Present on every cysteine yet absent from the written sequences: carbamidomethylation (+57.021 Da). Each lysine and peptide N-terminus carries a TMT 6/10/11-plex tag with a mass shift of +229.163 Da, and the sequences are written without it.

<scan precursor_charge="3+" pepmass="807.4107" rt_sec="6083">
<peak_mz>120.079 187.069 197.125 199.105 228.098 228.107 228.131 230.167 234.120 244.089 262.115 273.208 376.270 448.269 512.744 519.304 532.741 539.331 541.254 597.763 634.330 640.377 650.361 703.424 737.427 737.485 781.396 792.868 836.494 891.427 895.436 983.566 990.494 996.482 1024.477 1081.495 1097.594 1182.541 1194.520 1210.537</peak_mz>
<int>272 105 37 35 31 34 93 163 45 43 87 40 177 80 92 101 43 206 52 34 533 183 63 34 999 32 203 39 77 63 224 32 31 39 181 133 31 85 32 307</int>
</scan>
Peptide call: AFADFNEGEINFVPTYK [99%]
PTMs: only the fixed ones
Formula: C108[13C]8H168N22[15N]2O32
Theoretical neutral mass: 2419.2466 Da
Explained intensity: 89%
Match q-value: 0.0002
Species: Mus musculus
Fragment annotation: 376.270 is y1, 539.331 is y2, 640.377 is y3, 737.427 is y4, 836.494 is y5, 983.566 is y6, 1097.594 is y7, 448.269 is b2, 519.304 is b3, 634.330 is b4, 781.396 is b5, 895.436 is b6, 1024.477 is b7, 1081.495 is b8, 1210.537 is b9, 273.208 is a1, 996.482 is a7, 1182.541 is a9, 187.069 is internal AD, 197.125 is internal VP, 199.105 is internal PT, 228.131 is internal IN, 234.120 is internal FN-CO, 244.089 is internal NE, 262.115 is internal FN, 120.079 is imm F, 230.167 is intact tag

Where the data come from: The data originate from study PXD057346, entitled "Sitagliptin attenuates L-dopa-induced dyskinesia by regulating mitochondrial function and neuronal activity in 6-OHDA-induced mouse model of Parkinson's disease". Species of origin: Mus musculus. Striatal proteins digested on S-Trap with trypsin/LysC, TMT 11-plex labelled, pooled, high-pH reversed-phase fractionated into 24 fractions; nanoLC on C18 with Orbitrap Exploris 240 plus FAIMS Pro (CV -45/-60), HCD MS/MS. Conditions of this sample: run type: fraction series; material: striatum; mixed conditions: vehicle + L-dopa and sitagliptin + L-dopa; fraction: fraction 05. Protease used: trypsin. Instrument = Orbitrap Exploris 240; fragmentation = HCD.